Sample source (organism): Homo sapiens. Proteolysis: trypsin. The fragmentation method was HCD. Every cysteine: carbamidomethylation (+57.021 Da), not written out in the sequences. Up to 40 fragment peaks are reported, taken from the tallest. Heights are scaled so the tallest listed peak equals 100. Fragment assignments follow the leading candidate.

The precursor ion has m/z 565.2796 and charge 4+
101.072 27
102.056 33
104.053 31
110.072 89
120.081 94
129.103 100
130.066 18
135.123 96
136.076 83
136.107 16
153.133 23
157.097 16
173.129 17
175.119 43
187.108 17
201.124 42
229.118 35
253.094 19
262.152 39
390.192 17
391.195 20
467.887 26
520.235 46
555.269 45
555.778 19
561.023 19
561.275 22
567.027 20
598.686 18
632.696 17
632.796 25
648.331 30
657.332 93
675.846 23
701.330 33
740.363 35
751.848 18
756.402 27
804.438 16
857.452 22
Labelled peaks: 101.072 [imm Q] | 102.056 [imm E] | 104.053 [imm M] | 110.072 [imm H] | 129.103 [a1] | 157.097 [b1] | 173.129 [int VT-28] | 175.119 [y1] | 201.124 [int VT] | 229.118 [int DL] | 253.094 [int HD] | 262.152 [y2] | 390.192 [y6(2+)] | 391.195 [y3] | 467.887 [y11(3+)] | 520.235 [y4] | 555.269 [b10(2+)] | 561.023 [parent-17(4+)] | 561.275 [parent-17(4+)+i] | 632.796 [y10(2+)] | 648.331 [y5] | 657.332 [b6] | 675.846 [b12(2+)] | 701.330 [y11(2+)] | 740.363 [b13(2+)] | 751.848 [y12(2+)] | 756.402 [b7] | 857.452 [b8]
ID: [Carbamyl]-LRGTADVTHDLQEMKEESR
Confidence in the match: 99%
Other contenders: n/a
Chemical formula: C91H152N30O35S
Calculated mass: 2257.0757 Da
Mass error: +6.0 ppm
Observed mass: 2257.089 Da
Order not fixed by the main ion series: R2-D6, L11-Q12